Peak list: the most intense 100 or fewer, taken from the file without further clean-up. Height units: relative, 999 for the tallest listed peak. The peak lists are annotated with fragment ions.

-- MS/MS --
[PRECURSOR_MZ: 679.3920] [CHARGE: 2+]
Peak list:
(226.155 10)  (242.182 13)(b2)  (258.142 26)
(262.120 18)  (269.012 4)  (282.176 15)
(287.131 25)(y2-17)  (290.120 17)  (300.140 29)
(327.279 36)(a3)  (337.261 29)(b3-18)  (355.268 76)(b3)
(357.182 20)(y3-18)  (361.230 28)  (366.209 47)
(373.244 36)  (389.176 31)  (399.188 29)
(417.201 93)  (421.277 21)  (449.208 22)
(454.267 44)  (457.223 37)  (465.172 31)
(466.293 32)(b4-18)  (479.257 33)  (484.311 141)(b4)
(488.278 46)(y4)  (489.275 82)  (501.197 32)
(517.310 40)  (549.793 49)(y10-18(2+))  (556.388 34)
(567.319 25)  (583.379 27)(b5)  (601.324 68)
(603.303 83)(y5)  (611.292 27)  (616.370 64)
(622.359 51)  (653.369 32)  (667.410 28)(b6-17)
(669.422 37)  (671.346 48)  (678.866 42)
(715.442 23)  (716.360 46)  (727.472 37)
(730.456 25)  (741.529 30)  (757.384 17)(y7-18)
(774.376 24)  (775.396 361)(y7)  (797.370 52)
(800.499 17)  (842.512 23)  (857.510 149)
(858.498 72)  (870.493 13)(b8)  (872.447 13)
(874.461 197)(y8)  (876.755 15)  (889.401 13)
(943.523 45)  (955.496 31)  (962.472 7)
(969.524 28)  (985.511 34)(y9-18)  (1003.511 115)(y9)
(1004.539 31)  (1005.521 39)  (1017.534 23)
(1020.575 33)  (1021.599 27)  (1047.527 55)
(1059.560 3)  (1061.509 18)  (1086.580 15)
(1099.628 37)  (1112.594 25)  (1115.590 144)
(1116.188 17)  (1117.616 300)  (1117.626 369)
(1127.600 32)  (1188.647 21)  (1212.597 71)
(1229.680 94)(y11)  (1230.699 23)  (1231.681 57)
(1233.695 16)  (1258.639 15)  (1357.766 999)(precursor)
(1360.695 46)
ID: KLLEVTADLAER (0.90)
Theoretical neutral mass: 1356.7613 Da | Precursor mass error: +6.0 ppm | Matched intensity: 43% | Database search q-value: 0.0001 | Source protein: Smoothelin (SMTN, P53814) | Protein positions: 16-27 | Neutral mass: 1356.769 Da | Order not shown by the fragments: T6-A7, L9-R12

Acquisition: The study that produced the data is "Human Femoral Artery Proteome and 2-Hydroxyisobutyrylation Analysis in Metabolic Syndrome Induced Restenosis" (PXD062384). Taxonomy: Homo sapiens. Protein digestion was performed with trypsin. Instrument = timsTOF Pro. Fragment peaks have been charge-reduced to 1+ wherever their charge could be determined.